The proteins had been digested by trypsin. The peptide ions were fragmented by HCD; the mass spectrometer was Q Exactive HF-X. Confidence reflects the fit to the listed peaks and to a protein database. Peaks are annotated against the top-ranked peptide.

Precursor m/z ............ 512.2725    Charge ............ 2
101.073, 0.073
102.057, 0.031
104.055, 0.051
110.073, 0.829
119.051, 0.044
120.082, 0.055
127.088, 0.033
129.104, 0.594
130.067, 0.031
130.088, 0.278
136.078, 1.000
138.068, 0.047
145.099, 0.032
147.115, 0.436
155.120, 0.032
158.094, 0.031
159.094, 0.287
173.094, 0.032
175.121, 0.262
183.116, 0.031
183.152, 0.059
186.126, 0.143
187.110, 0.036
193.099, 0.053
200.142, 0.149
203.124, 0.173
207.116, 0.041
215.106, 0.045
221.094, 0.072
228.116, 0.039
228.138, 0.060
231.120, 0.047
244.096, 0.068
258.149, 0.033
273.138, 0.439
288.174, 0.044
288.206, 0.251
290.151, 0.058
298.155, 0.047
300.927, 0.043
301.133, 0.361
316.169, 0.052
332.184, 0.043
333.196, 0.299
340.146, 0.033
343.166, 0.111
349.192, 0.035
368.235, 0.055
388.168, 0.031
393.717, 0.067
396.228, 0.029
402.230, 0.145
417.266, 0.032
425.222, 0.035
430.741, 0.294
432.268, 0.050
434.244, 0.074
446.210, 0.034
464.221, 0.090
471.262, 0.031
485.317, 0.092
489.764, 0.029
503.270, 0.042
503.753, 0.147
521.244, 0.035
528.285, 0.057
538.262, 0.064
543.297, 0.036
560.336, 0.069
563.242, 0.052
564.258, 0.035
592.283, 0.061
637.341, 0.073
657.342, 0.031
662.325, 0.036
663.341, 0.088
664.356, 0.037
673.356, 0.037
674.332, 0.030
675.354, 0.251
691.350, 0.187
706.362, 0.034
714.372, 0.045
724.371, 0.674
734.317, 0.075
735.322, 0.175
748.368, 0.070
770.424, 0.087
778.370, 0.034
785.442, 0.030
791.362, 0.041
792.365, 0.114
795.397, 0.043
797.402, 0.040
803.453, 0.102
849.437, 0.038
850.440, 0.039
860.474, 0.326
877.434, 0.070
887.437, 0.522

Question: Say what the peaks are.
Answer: {"immonium Q": 101.07, "y_1-H2O": 129.10, "y_1-NH3": 130.09, "immonium Y": 136.08, "y_1": 147.12, "immonium W": 159.09, "a_2": 193.10, "b_2": 221.09, "y_2-NH3": 316.17, "y_2": 333.20, "internal DQV": 343.17, "b_3": 349.19, "y_6-NH3++": 393.72, "y_6++": 402.23, "y_7++": 430.74, "y_3": 432.27, "b_4-H2O": 446.21, "b_4": 464.22, "internal KDQV": 471.26, "parent-H2O++": 503.27, "y_4-NH3": 543.30, "b_5": 592.28, "y_5-H2O": 657.34, "y_5": 675.35, "b_6": 691.35, "y_6-H2O": 785.44, "y_6": 803.45, "a_7": 849.44, "a_7 isotope": 850.44, "y_7": 860.47, "b_7": 877.43}

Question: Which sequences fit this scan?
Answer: YGKDQVWK
Confidence: firm, 99%
Likely also present: HYSVYAER/2 at m/z 512.75, with y_1 175.12, b_2 301.13, b_3 388.17, y_5 637.34, y_6 724.37, y_7 887.44